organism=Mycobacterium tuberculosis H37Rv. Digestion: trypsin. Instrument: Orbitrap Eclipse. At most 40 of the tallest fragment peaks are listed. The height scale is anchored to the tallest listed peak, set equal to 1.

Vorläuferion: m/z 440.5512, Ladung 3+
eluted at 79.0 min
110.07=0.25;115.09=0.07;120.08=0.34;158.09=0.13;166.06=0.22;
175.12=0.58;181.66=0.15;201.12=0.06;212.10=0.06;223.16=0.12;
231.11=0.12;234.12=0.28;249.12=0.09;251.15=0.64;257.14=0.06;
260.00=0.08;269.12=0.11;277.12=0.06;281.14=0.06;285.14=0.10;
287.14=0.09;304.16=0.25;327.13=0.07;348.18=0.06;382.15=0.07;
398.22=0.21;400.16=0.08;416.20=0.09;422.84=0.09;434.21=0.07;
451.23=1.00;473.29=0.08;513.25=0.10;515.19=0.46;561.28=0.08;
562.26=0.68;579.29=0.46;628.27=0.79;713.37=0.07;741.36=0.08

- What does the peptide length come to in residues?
  Number of residues: 10.

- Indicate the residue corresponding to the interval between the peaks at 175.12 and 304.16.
  They sit 129.04 apart, and that matches glutamate (E) (residue mass 129.04).

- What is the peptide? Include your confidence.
  1) IHFDDLQFER | 99%

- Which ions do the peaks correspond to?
  110.07: immonium H | 120.08: immonium F | 158.09: y(1)-NH3 | 175.12: y(1) | 223.16: a(2) | 249.12: FE-CO internal | 251.15: b(2) | 257.14: HF-CO internal | 277.12: FE internal | 281.14: y(4)-H2O^2 | 285.14: HF internal | 287.14: y(2)-NH3 | 304.16: y(2) | 398.22: b(3) | 400.16: HFD internal | 434.21: y(3)-NH3 | 451.23: y(3) | 513.25: b(4) | 515.19: HFDD internal | 561.28: y(4)-H2O | 562.26: y(4)-NH3 | 579.29: y(4) | 628.27: b(5) | 713.37: a(6) | 741.36: b(6)

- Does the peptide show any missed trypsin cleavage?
  None were missed.

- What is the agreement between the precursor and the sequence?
  Theory gives m/z 440.5508; the error is then +0.9 ppm.